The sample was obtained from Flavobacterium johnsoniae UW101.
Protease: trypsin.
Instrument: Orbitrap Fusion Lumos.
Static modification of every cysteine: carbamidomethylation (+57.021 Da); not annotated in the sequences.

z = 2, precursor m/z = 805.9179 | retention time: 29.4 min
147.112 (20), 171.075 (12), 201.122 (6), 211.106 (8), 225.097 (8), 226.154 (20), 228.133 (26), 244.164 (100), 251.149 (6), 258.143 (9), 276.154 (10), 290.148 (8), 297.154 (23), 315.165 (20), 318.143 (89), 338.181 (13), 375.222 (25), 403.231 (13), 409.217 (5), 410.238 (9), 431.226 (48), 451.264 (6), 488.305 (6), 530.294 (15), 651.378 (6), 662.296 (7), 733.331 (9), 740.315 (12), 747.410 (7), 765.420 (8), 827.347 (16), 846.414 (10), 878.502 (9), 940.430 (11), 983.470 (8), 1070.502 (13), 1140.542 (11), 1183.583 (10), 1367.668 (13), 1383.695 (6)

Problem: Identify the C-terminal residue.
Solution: The residue is lysine (K).

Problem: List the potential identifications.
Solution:
1. VQSILSHLATSDDPK - very high, 99%

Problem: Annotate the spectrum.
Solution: 147.112 is y1+; 201.122 is int SI; 211.106 is b2-NH3+; 225.097 is int SH; 226.154 is y2-H2O+; 228.133 is b2+; 244.164 is y2+; 251.149 is int HL; 297.154 is b3-H2O+; 315.165 is b3+; 338.181 is int LSH; 409.217 is int SHLA; 410.238 is b4-H2O+; 451.264 is int ILSH; 662.296 is y6+; 733.331 is y7+; 747.410 is b7-H2O+; 765.420 is b7+; 846.414 is y8+; 878.502 is b8+; 983.470 is y9+; 1070.502 is y10+; 1183.583 is y11+; 1367.668 is b13+; 1383.695 is y13+

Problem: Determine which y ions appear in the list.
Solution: y1, y2, y6, y7, y8, y9, y10, y11 and y13.

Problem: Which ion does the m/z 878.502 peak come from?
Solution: m/z 878.502 is assigned as b8+, that is, the first 8 residues (VQSILSHL), charge 1+.

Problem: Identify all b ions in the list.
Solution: b2, b3, b7, b8 and b13.

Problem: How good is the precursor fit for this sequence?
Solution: Against the calculated m/z of 805.9229, the error is -6.1 ppm.